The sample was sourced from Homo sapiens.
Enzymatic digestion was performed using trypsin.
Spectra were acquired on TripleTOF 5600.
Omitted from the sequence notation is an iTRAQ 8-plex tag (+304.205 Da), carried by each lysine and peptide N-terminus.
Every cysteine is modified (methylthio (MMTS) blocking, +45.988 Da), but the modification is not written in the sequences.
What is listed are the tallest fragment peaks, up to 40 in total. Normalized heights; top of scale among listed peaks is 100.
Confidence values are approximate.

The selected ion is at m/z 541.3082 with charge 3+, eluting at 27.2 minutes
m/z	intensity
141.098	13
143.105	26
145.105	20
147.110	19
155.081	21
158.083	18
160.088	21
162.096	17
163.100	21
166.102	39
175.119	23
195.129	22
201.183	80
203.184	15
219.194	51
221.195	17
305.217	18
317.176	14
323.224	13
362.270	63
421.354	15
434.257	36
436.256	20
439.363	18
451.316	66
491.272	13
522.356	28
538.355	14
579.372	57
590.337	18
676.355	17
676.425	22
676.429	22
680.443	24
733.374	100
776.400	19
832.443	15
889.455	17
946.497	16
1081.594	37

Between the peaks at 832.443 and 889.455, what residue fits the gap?
Peak-to-peak difference 57.012; matches glycine (G), residue mass 57.021.

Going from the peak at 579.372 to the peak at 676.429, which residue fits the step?
Difference 97.057, in line with proline (P) (residue mass 97.053).

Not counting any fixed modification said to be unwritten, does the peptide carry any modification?
None.

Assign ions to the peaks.
y1	451.316
y2	522.356
y3	579.372
y4	676.429
b1	434.257
b5	676.355
b6	733.374
b7	832.443
b8	889.455
b9	946.497

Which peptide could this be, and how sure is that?
EAGGGGVGGPGAK (0.99)

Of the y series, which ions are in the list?
y1, y2, y3 and y4.